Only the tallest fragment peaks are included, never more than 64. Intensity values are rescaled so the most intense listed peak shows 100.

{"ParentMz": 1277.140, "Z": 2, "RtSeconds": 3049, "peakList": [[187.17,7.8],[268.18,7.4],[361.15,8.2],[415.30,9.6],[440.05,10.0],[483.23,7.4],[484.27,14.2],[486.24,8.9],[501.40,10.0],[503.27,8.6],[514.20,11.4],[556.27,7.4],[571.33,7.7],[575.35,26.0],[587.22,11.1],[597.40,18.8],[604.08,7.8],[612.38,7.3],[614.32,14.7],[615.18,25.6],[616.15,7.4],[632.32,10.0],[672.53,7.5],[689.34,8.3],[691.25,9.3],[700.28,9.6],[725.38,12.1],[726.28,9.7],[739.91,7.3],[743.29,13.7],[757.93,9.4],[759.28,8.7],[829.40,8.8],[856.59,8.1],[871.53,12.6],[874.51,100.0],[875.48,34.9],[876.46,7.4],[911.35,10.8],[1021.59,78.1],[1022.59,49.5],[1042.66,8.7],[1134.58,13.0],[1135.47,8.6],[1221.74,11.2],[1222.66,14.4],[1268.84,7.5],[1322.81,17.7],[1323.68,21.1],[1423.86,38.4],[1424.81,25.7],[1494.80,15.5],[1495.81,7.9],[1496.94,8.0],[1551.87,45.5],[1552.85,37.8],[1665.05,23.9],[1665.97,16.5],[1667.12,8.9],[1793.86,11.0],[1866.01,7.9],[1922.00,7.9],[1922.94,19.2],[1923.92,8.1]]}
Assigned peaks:
b3-H2O: 268.18
y3: 361.15
b5-H2O: 483.23
b5-NH3: 484.27
b5: 501.40
y5: 575.35
b6-H2O: 614.32
b6-NH3: 615.18
b6-NH3 13C: 616.15
b6: 632.32
b7: 689.34
b8-NH3: 743.29
y8-H2O: 856.59
b9-H2O: 871.53
y8: 874.51
y8 13C: 875.48
y9: 1021.59
y9 13C: 1022.59
b11-NH3: 1042.66
y10: 1134.58
y10 13C: 1135.47
y11: 1221.74
y12: 1322.81
y13: 1423.86
y13 13C: 1424.81
y14: 1494.80
y14 13C: 1495.81
y15: 1551.87
y15 13C: 1552.85
y16: 1665.05
y16 13C: 1665.97
y17: 1793.86
y19: 1922.00
Call: ATITNMGAELGATTSIFPSDDVTLK - confident, 99%
Modified residues: none
Formula: C110H181N27O40S
Theoretical neutral mass: 2552.2680 Da
Bond coverage: 15 of 24
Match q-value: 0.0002
From protein: Aconitate hydratase (Ccel_2176, B8I485)
Protein's organism: Ruminiclostridium cellulolyticum
Neutral mass: 2552.265 Da

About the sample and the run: Sample details: organism: Ruminiclostridium cellulolyticum + Desulfovibrio vulgaris + Methanospirillum hungatei + Methanosaeta concilii; strain: H10 + Hildenborough + JF-1 + GP6; material: cells (quad-culture cell pellet); medium: modified VM medium with 10 g/L cellulose. Digested with trypsin. Instrument used: LTQ Orbitrap Elite. Fragmentation used: HCD. Fragment tolerance: 0.5 m/z.